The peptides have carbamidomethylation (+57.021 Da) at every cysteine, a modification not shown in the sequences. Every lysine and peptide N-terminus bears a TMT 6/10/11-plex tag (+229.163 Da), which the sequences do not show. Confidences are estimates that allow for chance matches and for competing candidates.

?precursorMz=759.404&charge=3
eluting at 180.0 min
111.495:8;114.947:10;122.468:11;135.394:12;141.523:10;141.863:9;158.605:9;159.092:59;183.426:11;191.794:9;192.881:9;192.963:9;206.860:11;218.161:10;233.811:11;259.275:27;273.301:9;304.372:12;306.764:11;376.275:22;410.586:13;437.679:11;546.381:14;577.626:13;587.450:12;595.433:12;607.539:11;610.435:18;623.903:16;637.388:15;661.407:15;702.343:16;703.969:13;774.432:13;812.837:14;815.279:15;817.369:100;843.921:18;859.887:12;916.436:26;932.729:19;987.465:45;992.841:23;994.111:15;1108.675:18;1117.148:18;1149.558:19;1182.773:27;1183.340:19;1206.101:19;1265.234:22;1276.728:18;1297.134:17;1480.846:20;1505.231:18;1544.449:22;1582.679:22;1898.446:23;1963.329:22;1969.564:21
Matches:
1. GWNDDVAWVTLEDGIK	90%
Mods: only the fixed ones; Calculated mass: 2275.1890 Da; Cleavages seen: 7 of 15; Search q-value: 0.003
Peak labels:
111.495:8 [unassigned];114.947:10 [unassigned];122.468:11 [unassigned];135.394:12 [unassigned];141.523:10 [unassigned];141.863:9 [unassigned];158.605:9 [unassigned];159.092:59 [imm W];183.426:11 [unassigned];191.794:9 [unassigned];192.881:9 [unassigned];192.963:9 [unassigned];206.860:11 [unassigned];218.161:10 [unassigned];233.811:11 [unassigned];259.275:27 [unassigned];273.301:9 [unassigned];304.372:12 [unassigned];306.764:11 [unassigned];376.275:22 [y1];410.586:13 [unassigned];437.679:11 [unassigned];546.381:14 [y3];577.626:13 [unassigned];587.450:12 [unassigned];595.433:12 [unassigned];607.539:11 [unassigned];610.435:18 [unassigned];623.903:16 [unassigned];637.388:15 [unassigned];661.407:15 [y4];702.343:16 [b4];703.969:13 [unassigned];774.432:13 [unassigned];812.837:14 [unassigned];815.279:15 [unassigned];817.369:100 [b5];843.921:18 [unassigned];859.887:12 [unassigned];916.436:26 [b6];932.729:19 [unassigned];987.465:45 [b7];992.841:23 [unassigned];994.111:15 [unassigned];1108.675:18 [unassigned];1117.148:18 [unassigned];1149.558:19 [unassigned];1182.773:27 [unassigned];1183.340:19 [unassigned];1206.101:19 [unassigned];1265.234:22 [unassigned];1276.728:18 [unassigned];1297.134:17 [unassigned];1480.846:20 [unassigned];1505.231:18 [unassigned];1544.449:22 [unassigned];1582.679:22 [unassigned];1898.446:23 [unassigned];1963.329:22 [unassigned];1969.564:21 [unassigned]

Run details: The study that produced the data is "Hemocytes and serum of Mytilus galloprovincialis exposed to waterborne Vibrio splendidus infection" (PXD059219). Sample: Mytilus galloprovincialis. Experimental condition: run type: fraction series; material: hemocytes; tmt mix: 5 control and 5 Vibrio splendidus infected pools; fraction: high pH fraction 5. Digestion enzyme: trypsin. These spectra were measured on LTQ Orbitrap Elite.